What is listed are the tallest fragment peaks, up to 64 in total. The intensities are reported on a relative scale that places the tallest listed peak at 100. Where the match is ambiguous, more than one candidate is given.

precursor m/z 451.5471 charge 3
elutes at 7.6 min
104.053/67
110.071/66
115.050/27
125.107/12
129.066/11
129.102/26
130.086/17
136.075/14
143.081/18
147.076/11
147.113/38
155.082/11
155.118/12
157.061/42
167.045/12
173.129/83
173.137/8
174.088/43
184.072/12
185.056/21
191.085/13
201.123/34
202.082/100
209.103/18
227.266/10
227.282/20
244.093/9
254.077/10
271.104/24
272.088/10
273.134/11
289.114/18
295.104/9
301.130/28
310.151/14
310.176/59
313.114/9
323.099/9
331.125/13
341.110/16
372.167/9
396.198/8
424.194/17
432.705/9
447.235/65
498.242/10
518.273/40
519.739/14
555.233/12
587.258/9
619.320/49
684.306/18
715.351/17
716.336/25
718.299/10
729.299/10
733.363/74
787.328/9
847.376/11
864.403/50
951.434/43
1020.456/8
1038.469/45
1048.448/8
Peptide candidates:
1. LSNSSMNTAHYK	very strong, 99%
Mods: none; Formula: C56H89N17O20S; Precursor error: +0.3 ppm; Bonds covered: 10 of 11; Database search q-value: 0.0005; Peptide ends: one end was not made by the enzyme
Assigned peaks:
104.053/67 = Imm-M
110.071/66 = Imm-H
115.050/27 = n/a
125.107/12 = n/a
129.066/11 = n/a
129.102/26 = y_1-H2O
130.086/17 = y_1-NH3
136.075/14 = Imm-Y
143.081/18 = n/a
147.076/11 = y_2-NH3^2+
147.113/38 = y_1
155.082/11 = n/a
155.118/12 = n/a
157.061/42 = n/a
167.045/12 = n/a
173.129/83 = a_2
173.137/8 = n/a
174.088/43 = SN-CO internal
184.072/12 = SN-H2O internal
185.056/21 = n/a
191.085/13 = n/a
201.123/34 = b_2
202.082/100 = SN internal
209.103/18 = AH internal
227.266/10 = n/a
227.282/20 = n/a
244.093/9 = n/a
254.077/10 = n/a
271.104/24 = SNS-H2O internal
272.088/10 = n/a
273.134/11 = HY-CO internal
289.114/18 = SNS internal
295.104/9 = n/a
301.130/28 = HY internal
310.151/14 = TAH internal
310.176/59 = y_2
313.114/9 = n/a
323.099/9 = n/a
331.125/13 = n/a
341.110/16 = n/a
372.167/9 = AHY internal
396.198/8 = n/a
424.194/17 = y_7-NH3^2+
432.705/9 = y_7^2+
447.235/65 = y_3
498.242/10 = n/a
518.273/40 = y_4
519.739/14 = y_9^2+
555.233/12 = n/a
587.258/9 = n/a
619.320/49 = y_5
684.306/18 = n/a
715.351/17 = y_6-H2O
716.336/25 = y_6-NH3
718.299/10 = n/a
729.299/10 = n/a
733.363/74 = y_6
787.328/9 = n/a
847.376/11 = y_7-NH3
864.403/50 = y_7
951.434/43 = y_8
1020.456/8 = y_9-H2O
1038.469/45 = y_9
1048.448/8 = n/a

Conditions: Protease used: trypsin. Fragmented using HCD.